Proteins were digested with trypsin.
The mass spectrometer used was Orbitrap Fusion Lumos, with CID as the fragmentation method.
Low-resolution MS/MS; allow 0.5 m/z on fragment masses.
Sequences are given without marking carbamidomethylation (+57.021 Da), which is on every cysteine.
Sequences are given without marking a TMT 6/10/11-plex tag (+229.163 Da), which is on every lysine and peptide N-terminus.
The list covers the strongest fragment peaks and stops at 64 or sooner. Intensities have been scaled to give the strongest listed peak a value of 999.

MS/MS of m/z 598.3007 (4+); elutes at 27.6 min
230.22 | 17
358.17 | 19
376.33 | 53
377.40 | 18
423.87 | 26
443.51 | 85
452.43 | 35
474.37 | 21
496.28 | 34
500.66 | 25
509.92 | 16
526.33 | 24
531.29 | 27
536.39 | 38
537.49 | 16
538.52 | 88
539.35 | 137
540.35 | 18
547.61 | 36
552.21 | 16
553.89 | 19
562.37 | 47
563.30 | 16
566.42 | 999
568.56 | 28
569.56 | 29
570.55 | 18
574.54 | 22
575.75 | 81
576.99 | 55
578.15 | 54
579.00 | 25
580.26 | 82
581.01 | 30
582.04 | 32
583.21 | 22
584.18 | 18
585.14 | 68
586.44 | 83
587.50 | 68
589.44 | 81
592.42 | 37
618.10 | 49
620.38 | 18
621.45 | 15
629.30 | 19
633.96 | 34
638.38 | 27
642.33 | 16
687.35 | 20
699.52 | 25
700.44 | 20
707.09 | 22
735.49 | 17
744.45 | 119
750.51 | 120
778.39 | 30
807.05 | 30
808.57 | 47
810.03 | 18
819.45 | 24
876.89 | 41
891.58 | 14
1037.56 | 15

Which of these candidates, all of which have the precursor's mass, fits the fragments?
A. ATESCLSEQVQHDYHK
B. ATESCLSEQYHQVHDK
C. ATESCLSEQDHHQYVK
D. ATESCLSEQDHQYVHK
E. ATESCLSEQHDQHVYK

Final answer: E, ATESCLSEQHDQHVYK.

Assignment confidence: high, 99%
What each peak is:
  376.33 y1
  377.40 y1 isotope
  531.29 b3
  538.52 y11+++
  539.35 y2
  540.35 y2 isotope
  638.38 y3
  707.09 y9++
  744.45 b11++
  750.51 y10++
  778.39 b5
  807.05 y11++
  808.57 b12++
  876.89 b13++